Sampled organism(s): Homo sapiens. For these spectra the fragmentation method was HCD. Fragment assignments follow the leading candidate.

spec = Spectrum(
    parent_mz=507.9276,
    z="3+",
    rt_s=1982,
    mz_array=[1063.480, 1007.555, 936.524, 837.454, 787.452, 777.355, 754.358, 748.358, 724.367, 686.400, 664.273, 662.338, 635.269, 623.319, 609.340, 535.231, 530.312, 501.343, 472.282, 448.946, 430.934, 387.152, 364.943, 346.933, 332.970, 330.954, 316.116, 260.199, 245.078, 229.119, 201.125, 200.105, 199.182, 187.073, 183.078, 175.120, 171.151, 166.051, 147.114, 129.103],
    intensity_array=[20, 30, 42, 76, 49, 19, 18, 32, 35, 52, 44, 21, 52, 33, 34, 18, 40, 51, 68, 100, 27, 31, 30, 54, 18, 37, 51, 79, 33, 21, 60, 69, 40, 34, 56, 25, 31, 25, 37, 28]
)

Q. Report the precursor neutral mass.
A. 1520.761 Da, obtained as 3 × (m/z − 1.00728).

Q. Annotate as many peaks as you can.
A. y1 at 147.114, y2 at 260.199, y4 at 472.282, y5 at 609.340, y6 at 724.367, y7 at 837.454, y8 at 936.524, y9 at 1007.555, b2 at 200.105, y1-H2O at 129.103, b2-NH3 at 183.078, int ADE at 316.116, int ADEA at 387.152

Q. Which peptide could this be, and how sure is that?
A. AQADEAVLDHPDLK
Probability: 99%
Other contenders: none in contention

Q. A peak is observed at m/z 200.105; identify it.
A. m/z 200.105 = b2; the first 2 residues (AQ), charge 1+.

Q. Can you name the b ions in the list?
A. b2.

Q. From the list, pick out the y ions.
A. y1, y2, y4, y5, y6, y7, y8 and y9.

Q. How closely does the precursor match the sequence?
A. The m/z should be 507.9230 in theory, so the error is +9.1 ppm.